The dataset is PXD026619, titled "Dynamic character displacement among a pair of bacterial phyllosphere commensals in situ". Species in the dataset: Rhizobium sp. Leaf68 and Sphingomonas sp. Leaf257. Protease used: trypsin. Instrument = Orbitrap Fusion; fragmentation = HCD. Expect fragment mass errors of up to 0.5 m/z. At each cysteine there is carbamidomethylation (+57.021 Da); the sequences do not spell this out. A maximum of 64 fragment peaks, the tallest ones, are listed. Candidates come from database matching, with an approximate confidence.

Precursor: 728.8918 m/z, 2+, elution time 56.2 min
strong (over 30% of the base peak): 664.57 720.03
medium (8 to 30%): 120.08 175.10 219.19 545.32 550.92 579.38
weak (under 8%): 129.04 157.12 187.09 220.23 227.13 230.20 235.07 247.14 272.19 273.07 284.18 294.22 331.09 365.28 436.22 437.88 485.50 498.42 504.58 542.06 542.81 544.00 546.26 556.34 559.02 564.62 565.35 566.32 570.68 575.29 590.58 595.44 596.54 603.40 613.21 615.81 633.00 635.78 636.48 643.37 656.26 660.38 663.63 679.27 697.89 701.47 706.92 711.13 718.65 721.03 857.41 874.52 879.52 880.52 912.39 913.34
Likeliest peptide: EGLGPETLDTLRR - 99%
PTMs: none | Calculated monoisotopic mass: 1455.7682 Da | Error: +0.6 ppm | Intensity explained: 56% | Backbone bonds with an ion: 9 of 12 | Protein match: FdhF/YdeP family oxidoreductase (N4G62_17885, A0ABU5LVE4) | Location: 32-44 | Neutral mass: 1455.769 Da | Residues the ladder does not order: P5-E6, T7-L8, T10-L11
Explained peaks:
175.10,y1
331.09,y2
545.32,y4
660.38,y5
874.52,y7
550.92,y9++
579.38,y10++
664.57,y12++
187.09,b2
912.39,b9
157.12,y1-H2O
643.37,y5-NH3
436.22,b5-H2O
272.19,a3
720.03,precursor-H2O++
546.26,y4 M+1
913.34,b9 M+1